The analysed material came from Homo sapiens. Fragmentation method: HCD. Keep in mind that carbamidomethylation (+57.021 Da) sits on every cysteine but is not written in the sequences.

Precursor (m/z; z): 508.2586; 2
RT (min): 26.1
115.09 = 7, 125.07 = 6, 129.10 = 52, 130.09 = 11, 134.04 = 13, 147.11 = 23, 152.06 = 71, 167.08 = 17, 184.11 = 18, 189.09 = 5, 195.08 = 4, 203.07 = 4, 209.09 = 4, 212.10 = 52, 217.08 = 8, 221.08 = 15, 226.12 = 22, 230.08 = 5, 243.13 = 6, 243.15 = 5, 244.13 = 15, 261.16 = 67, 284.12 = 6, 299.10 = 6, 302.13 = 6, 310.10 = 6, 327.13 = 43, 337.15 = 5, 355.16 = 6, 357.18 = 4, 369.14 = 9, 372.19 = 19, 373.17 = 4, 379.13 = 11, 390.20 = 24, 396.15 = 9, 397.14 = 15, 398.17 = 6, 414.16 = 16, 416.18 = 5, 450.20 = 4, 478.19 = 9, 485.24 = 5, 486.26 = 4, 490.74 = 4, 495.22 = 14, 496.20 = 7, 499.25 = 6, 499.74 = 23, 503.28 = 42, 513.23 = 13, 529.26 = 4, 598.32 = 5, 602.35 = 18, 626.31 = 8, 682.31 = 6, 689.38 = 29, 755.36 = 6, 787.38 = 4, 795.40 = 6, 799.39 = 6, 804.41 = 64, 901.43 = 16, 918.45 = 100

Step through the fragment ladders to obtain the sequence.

With m/z 508.2586 and charge 2+, the precursor has a neutral mass of 1014.503 Da.

In the y series, reading runs from the C-terminus and begins at water plus a proton (19.018):
y1 147.11: +128.09 = K
y2 261.16: +114.05 = N
y3 390.20: +129.04 = E
y4 503.28: +113.08 = L/I
y5 602.35: +99.07 = V
y6 689.38: +87.03 = S
y7 804.41: +115.03 = D
y8 918.45: +114.04 = N
From the last y ion to the whole peptide (MH+): 97.06 = P

b-ion series, N-terminus onward, starting at 1.007 (a proton):
b2 212.10: +211.09 = tentatively N + P, order unknown
b3 327.13: +115.03 = D
b4 414.16: +87.03 = S
b5 513.23: +99.07 = V
b6 626.31: +113.08 = L/I
b7 755.36: +129.05 = E
Beyond the last b ion, up to the whole peptide (MH+, less water): 242.14 = tentatively E + L/I, or K + N, order unknown

This spectrum was matched to PNDSVLENK, which has a computed mass of 1014.498 Da. The masses do not tell L from I, so that choice is not read from the ladders.

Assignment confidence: 0.99
Peak identities: 129.10 y1-H2O, 130.09 y1-NH3, 147.11 y1, 184.11 a2, 195.08 b2-NH3, 203.07 internal DS, 212.10 b2, 230.08 internal ND, 243.13 internal LE, 243.15 y2-H2O, 244.13 y2-NH3, 261.16 y2, 284.12 internal DSV-H2O, 302.13 internal DSV, 310.10 b3-NH3, 327.13 b3, 357.18 internal LEN, 372.19 y3-H2O, 373.17 y3-NH3, 390.20 y3, 396.15 b4-H2O, 397.14 b4-NH3, 414.16 b4, 416.18 internal NDSV, 485.24 a5, 486.26 y4-NH3, 495.22 b5-H2O, 496.20 b5-NH3, 499.25 p-H2O^2+, 499.74 p-NH3^2+, 503.28 y4, 513.23 b5, 598.32 a6, 602.35 y5, 626.31 b6, 689.38 y6, 755.36 b7, 787.38 y7-NH3, 804.41 y7, 901.43 y8-NH3, 918.45 y8